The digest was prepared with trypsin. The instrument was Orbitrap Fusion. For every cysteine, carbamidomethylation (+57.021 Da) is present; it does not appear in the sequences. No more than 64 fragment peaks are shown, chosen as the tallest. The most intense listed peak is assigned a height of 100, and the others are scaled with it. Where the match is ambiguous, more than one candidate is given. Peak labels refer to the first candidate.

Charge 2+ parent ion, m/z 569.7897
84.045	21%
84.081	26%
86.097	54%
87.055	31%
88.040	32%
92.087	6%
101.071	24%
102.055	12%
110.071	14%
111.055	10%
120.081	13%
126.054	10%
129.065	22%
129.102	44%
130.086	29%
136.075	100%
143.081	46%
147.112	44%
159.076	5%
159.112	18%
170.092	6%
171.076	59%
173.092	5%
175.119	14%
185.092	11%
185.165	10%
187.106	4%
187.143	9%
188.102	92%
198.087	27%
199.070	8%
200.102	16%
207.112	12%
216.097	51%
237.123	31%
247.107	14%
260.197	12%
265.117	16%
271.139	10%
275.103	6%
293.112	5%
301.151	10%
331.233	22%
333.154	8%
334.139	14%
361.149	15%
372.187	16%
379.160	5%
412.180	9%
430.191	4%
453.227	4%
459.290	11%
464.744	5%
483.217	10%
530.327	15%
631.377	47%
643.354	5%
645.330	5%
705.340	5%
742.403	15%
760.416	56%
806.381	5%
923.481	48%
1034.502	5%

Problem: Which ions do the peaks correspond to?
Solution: 84.045 immonium E-18, 84.081 immonium K-17, 86.097 immonium L/I, 87.055 a1, 101.071 immonium Q, 102.055 immonium E, 129.102 y1-18, 130.086 y1-17, 136.075 immonium Y, 147.112 y1, 173.092 int. TA, 188.102 a2, 198.087 b2-18, 199.070 b2-17, 200.102 int. AQ, 216.097 b2, 237.123 int. TY-28, 247.107 int. TY-18, 260.197 y2, 265.117 int. TY, 271.139 int. AQA, 275.103 int. YE-18, 293.112 int. YE, 301.151 int. TAQ, 331.233 y3, 361.149 b3-18, 372.187 int. TAQA, 379.160 b3, 430.191 int. ETAQ, 459.290 y4, 530.327 y5, 631.377 y6, 742.403 y7-18, 760.416 y7, 923.481 y8

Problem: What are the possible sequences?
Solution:
  NTYETAQAIK (0.99)

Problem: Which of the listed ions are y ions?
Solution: y1, y2, y3, y4, y5, y6, y7 and y8.

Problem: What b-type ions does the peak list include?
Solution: b2 and b3.

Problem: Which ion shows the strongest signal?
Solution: m/z 136.075 = immonium Y; the immonium ion of tyrosine.